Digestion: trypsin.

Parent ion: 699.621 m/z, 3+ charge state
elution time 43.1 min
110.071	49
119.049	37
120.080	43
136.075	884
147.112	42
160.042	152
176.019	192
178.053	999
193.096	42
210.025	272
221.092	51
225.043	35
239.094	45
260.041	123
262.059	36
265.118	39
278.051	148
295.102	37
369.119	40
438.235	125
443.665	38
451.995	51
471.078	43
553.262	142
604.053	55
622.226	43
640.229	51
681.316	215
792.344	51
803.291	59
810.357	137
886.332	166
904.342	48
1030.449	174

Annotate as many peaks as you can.
imm(H) (110.071) | imm(F) (120.080) | imm(Y) (136.075) | y1 (147.112) | int YG-CO (193.096) | int YG (221.092) | int YT (265.118) | y4 (438.235) | b8-H2O++ (443.665) | y5 (553.262) | b6-H2O (622.226) | b6 (640.229) | y7 (681.316) | y8-H2O (792.344) | b7 (803.291) | y8 (810.357) | b8-H2O (886.332) | b8 (904.342) | y10 (1030.449)

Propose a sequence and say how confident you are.
1. HNEDGSYTYGYEGADGSFK, probability 0.99

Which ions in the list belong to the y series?
y1, y4, y5, y7, y8 and y10.

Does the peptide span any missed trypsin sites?
No, none.

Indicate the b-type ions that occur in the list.
b6, b7 and b8.

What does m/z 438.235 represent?
Identity of m/z 438.235: y4 - the last 4 residues (GSFK), charge 1+.